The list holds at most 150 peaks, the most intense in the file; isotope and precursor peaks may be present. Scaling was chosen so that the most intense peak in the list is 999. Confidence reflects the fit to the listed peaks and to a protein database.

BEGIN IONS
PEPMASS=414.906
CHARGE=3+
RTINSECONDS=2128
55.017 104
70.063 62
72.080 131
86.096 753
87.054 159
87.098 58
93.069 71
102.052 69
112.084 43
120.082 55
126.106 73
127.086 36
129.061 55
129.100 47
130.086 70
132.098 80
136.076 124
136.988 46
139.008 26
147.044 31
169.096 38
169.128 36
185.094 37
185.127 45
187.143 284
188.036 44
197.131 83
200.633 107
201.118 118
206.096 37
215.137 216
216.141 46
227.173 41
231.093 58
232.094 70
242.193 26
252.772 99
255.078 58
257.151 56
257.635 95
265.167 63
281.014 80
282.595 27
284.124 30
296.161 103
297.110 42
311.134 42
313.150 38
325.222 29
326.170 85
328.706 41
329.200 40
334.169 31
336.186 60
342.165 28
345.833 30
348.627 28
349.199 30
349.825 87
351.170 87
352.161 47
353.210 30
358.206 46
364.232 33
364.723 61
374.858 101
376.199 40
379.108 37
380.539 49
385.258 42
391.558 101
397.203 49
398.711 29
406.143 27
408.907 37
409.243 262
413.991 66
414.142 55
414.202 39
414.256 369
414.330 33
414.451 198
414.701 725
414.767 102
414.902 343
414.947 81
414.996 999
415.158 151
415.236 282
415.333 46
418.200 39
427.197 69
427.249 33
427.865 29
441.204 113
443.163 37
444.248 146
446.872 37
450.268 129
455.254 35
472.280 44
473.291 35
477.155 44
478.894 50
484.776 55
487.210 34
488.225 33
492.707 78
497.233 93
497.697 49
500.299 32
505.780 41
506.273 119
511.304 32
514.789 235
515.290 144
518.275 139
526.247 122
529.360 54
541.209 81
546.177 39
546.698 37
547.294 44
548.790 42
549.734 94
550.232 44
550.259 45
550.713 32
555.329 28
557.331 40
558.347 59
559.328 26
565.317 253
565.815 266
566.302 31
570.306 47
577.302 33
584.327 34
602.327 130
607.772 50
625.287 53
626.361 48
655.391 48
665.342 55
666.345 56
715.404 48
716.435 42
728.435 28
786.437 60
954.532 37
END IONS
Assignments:
70.063,imm(P)
86.096,imm(L/I)
87.098,imm(L/I) iso1
187.143,a2
197.131,b2-H2O
200.633,y3^2
215.137,b2
216.141,b2 iso1
326.170,b3-H2O
349.199,y6-H2O^2
358.206,y6^2
408.907,precursor-H2O^3
414.902,precursor^3
450.268,y8^2
505.780,y9-H2O^2
506.273,y9-NH3^2
514.789,y9^2
515.290,y9^2 iso1
565.317,y10^2
565.815,y10^2 iso1
602.327,y5
715.404,y6
786.437,y7
Putative peptide: LTEIALSDPKR
P(correct): 0.99
Alternative assignments: -
Molecular formula: C54H95N15O18

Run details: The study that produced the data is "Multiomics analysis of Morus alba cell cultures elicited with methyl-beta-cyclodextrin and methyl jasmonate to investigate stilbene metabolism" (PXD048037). Organism: Morus alba. Sample details: material: suspension culture cells; extract: total protein, phenol extraction, tryptic digest. The protease here was trypsin. Note that the data were acquired on 6550 iFunnel Q-TOF LC/MS with CID fragmentation.